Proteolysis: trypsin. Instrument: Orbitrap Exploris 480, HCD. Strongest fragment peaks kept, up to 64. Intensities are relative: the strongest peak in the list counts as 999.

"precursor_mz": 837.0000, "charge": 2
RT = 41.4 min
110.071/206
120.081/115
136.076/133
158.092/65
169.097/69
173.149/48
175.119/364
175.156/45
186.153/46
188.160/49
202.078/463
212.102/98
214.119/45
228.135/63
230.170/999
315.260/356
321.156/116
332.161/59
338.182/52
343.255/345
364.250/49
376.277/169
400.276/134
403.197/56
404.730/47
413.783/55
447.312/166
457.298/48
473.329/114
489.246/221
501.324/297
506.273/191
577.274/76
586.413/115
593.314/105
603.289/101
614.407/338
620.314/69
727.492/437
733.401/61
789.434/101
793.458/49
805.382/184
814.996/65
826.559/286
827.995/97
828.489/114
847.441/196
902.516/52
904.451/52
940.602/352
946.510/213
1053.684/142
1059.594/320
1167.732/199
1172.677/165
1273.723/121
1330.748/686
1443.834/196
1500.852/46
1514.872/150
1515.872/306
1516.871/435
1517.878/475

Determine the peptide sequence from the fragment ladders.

The precursor sits at m/z 837.0000 with charge 2+, so the neutral mass is 1671.985 Da.

y ions in order from the C-terminus, measured from water plus a proton (19.018):
y1 175.119: +156.101 = R
y2 338.182: +163.063 = Y
y4 506.273: +168.091 = possibly A + P
y5 620.314: +114.041 = N
y6 733.401: +113.087 = L/I
y7 847.441: +114.040 = N
y8 946.510: +99.069 = V
y9 1059.594: +113.084 = L/I
y10 1172.677: +113.083 = L/I
y11 1273.723: +101.046 = T
y12 1330.748: +57.025 = G
Whole peptide (MH+) minus the last y ion: 342.24 = L/I with the terminal +229.16

For the b series, read from the N-terminus and start from a proton (1.007):
b1 343.255: +342.248 = L/I with the terminal +229.16
b2 400.276: +57.021 = G
b3 501.324: +101.048 = T
b4 614.407: +113.083 = L/I
b5 727.492: +113.085 = L/I
b6 826.559: +99.067 = V
b7 940.602: +114.043 = N
b8 1053.684: +113.082 = L/I
b9 1167.732: +114.048 = N

Together the steps give [TMT6plex]-LGTLLVNLN<gap 168.091>YR, with each open stretch written as its mass. Each L may be isoleucine.

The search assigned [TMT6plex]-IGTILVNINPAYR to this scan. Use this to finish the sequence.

168.091: PA, 168.090 by calculation
Total: 1671.987 Da calculated, 1671.985 Da from the precursor.

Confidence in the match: 0.99
Fragment assignments:
- y1, 175.119
- y2, 338.182
- y4, 506.273
- y5, 620.314
- y6, 733.401
- y7, 847.441
- y8, 946.510
- y9, 1059.594
- y10, 1172.677
- y11, 1273.723
- y12, 1330.748
- b1, 343.255
- b2, 400.276
- b3, 501.324
- b4, 614.407
- b5, 727.492
- b6, 826.559
- b7, 940.602
- b8, 1053.684
- b9, 1167.732
- y1-NH3, 158.092
- y2-NH3, 321.156
- y4-NH3, 489.246
- y5-NH3, 603.289
- a1, 315.260
- a3, 473.329
- a4, 586.413
- prec-H2O++, 827.995
- prec-NH3++, 828.489
- internal PA, 169.097
- internal NP, 212.102
- internal VN, 214.119
- internal NI, 228.135
- internal PAY, 332.161
- imm. Y, 136.076
- whole tag, 230.170